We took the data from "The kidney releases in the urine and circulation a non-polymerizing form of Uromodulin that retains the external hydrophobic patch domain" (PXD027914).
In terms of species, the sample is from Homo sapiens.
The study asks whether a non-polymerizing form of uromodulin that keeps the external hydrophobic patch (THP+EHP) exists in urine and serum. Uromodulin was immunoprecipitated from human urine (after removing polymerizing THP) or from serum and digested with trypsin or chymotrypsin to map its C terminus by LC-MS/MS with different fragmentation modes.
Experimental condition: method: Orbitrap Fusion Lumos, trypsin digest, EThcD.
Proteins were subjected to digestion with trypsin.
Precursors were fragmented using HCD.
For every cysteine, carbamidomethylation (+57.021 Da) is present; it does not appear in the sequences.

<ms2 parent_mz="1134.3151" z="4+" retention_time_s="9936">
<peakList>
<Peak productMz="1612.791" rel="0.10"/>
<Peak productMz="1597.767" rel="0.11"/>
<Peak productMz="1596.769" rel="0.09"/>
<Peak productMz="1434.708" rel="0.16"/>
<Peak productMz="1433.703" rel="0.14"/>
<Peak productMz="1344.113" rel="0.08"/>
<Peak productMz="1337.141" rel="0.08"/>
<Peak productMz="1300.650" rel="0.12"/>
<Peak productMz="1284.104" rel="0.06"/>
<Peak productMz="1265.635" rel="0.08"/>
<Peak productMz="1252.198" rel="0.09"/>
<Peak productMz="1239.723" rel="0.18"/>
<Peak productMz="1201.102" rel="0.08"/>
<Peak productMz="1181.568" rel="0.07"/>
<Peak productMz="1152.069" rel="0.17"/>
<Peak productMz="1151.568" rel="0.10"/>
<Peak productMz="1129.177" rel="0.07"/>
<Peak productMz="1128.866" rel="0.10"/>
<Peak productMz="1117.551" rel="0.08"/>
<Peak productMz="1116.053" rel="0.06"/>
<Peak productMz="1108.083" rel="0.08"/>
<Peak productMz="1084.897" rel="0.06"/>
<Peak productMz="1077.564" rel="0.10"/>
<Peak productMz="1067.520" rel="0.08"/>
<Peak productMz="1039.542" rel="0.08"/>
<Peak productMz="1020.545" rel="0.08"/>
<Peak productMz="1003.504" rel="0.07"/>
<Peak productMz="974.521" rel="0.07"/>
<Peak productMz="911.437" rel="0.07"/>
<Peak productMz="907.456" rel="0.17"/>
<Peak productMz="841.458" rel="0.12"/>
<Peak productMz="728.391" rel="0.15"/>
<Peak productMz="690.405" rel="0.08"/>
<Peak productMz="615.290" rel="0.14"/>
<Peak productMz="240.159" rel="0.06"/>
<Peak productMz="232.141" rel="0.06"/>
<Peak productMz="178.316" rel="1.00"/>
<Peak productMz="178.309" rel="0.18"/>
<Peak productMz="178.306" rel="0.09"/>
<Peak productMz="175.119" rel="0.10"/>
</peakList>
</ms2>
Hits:
#1 LEPVHLQLQCMSQEQLAQVAAN[Deamidated]ATKEFTEAFLGCPAIHPR: moderate, 75%
Neutral mass: 4533.231 Da
Annotated peaks: y1 (175.119) | y6 (690.405) | y8 (907.456) | y9 (1020.545) | y20²⁺ (1116.053) | y21²⁺ (1151.568) | y22²⁺ (1201.102) | y24²⁺ (1300.650) | b15²⁺ (911.437) | b17²⁺ (1003.504) | b18²⁺ (1067.520) | y21²⁺ 13C (1152.069)